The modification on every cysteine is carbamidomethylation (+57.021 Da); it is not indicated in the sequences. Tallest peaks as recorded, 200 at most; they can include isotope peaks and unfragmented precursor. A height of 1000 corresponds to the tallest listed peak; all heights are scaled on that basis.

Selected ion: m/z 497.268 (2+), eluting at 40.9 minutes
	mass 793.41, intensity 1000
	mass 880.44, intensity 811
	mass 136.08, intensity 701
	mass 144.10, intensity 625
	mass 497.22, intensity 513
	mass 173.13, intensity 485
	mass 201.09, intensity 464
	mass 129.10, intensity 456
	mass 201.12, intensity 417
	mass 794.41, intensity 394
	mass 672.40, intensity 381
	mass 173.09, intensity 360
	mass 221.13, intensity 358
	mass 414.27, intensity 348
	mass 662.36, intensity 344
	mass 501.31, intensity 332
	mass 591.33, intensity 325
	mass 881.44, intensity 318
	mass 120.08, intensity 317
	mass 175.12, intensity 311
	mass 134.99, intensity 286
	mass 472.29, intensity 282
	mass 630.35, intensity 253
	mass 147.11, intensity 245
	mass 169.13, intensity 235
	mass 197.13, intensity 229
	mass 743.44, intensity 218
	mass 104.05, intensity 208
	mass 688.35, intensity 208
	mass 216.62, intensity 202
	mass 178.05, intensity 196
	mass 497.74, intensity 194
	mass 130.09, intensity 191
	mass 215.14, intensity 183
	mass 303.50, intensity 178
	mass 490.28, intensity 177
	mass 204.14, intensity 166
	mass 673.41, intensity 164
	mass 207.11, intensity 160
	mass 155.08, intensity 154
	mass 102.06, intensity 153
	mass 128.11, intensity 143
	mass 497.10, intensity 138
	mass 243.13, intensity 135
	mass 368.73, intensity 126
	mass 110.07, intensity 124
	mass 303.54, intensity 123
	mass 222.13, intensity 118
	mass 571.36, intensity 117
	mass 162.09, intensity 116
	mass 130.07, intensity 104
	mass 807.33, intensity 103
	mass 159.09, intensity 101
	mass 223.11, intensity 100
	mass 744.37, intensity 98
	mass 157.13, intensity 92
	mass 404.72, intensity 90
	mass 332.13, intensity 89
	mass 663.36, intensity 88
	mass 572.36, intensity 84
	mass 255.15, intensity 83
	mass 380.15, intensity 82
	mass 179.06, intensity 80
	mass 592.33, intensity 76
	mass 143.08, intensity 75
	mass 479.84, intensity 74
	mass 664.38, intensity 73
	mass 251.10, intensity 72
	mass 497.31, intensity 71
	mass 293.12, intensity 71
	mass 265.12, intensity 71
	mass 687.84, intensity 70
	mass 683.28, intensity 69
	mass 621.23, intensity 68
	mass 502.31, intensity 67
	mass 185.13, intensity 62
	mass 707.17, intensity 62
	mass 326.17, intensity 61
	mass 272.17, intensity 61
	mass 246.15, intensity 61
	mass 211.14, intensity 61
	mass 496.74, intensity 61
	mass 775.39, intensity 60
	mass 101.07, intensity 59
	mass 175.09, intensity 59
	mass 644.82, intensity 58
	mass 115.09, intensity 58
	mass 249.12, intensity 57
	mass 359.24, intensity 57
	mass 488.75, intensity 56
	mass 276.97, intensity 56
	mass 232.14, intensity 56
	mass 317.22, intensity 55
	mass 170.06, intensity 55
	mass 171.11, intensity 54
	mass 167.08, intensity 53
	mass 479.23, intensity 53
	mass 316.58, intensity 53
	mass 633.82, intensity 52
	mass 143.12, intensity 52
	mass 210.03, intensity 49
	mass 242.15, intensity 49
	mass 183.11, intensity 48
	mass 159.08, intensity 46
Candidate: ISYESPLGK 0.99
Modified residues: none; Molecular formula: C45H72N10O15; Backbone bonds with an ion: 8 of 8; Precursor neutral mass: 992.521 Da
Assignments: Imm-E at 102.06; y1-H2O at 129.10; y1-NH3 at 130.09; Imm-Y at 136.08; y1 at 147.11; a2 at 173.13; b2-H2O at 183.11; b2 at 201.12; y2 at 204.14; y5-H2O^2 at 242.15; y3 at 317.22; int SYE at 380.15; y4 at 414.27; p-NH3^2 at 488.75; y5 at 501.31; y5 isotope at 502.31; y6 at 630.35; y7 at 793.41; y7 isotope at 794.41; y8 at 880.44; y8 isotope at 881.44

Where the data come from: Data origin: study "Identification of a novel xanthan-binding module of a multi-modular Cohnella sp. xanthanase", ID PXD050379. Sampled organism(s): Cohnella sp. Sample conditions: strain: 56 VKM B-36720; genome: JAZDQE000000000; material: culture supernatant (secretome); extract: in-gel tryptic digest. Proteins were cut into peptides with trypsin. Note that the data were acquired on Q Exactive HF with HCD fragmentation.